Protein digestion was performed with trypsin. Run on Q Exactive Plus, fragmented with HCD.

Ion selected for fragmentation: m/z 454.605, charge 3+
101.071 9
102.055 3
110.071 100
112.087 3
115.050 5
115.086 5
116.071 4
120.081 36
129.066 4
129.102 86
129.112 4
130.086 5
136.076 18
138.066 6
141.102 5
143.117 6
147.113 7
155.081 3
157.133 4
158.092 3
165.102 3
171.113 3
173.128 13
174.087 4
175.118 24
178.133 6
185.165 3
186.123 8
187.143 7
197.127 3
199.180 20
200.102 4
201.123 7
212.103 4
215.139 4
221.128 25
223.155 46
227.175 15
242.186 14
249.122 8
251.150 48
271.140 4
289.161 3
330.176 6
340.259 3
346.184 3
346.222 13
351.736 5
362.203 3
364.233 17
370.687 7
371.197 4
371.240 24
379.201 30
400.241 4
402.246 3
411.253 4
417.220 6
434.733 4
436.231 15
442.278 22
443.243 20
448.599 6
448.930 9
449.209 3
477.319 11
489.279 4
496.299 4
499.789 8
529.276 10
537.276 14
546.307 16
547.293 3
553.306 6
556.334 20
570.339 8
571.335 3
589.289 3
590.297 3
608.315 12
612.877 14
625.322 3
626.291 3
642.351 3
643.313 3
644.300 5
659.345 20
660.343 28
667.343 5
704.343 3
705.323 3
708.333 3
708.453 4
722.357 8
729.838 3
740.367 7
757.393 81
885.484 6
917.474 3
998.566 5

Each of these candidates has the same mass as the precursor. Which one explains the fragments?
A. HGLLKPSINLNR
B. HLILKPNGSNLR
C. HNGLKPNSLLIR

Chosen: B (HLILKPNGSNLR).

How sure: 99%
Marked peaks: 110.07 immonium H | 757.39 y7 | 251.15 b2 | 223.16 a2 | 379.20 y7^2 | 660.34 y6 | 175.12 y1 | 556.33 y10^2 | 199.18 LI-28 internal | 443.24 y8^2 | 364.23 b3 | 227.18 LI internal | 242.19 LK internal | 612.88 y11^2 | 346.22 b3-18 | 477.32 b4 | 529.28 y5-17 | 448.93 precursor-17^3 | 499.79 y9^2 | 370.69 y7-17^2 | 740.37 y7-17 | 885.48 y8 | 448.60 precursor-18^3 | 998.57 y9 | 351.74 b6^2 | 434.73 y8-17^2 | 489.28 y4 | 212.10 PN internal | 400.24 b7-17^2 | 129.11 immonium R | 158.09 y1-17 | 643.31 y6-17 | 340.26 LIL internal | 402.25 y3 | 112.09 immonium R-17